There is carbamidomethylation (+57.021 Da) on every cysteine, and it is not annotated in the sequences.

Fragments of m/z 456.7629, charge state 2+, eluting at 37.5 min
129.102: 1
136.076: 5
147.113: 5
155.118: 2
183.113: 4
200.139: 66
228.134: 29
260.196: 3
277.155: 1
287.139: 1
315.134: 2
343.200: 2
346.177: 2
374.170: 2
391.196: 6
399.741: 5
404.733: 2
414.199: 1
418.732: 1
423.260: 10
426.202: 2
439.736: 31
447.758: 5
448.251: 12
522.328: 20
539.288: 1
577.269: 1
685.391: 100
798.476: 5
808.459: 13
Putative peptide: NLYVYLK [0.99]
PTMs: none
Molecular formula: C45H69N9O11
Explained intensity: 82%
Cleavages seen: 6 of 6
Neutral mass: 911.511 Da
Order not shown by the fragments: none
What each peak is:
129.102: 1 (y1-H2O)
136.076: 5 (Y immonium)
147.113: 5 (y1)
155.118: 2 (unknown)
183.113: 4 (unknown)
200.139: 66 (a2)
228.134: 29 (b2)
260.196: 3 (y2)
277.155: 1 (LY internal)
287.139: 1 (unknown)
315.134: 2 (unknown)
343.200: 2 (y5 2+)
346.177: 2 (unknown)
374.170: 2 (b3-NH3)
391.196: 6 (b3)
399.741: 5 (y6 2+)
404.733: 2 (unknown)
414.199: 1 (unknown)
418.732: 1 (unknown)
423.260: 10 (y3)
426.202: 2 (YVY internal)
439.736: 31 (unknown)
447.758: 5 (parent-H2O 2+)
448.251: 12 (parent-NH3 2+)
522.328: 20 (y4)
539.288: 1 (LYVY internal)
577.269: 1 (unknown)
685.391: 100 (y5)
798.476: 5 (y6)
808.459: 13 (unknown)

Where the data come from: Sample conditions: run type: standard. Frag. method: HCD. Sample: chemically synthesised peptides.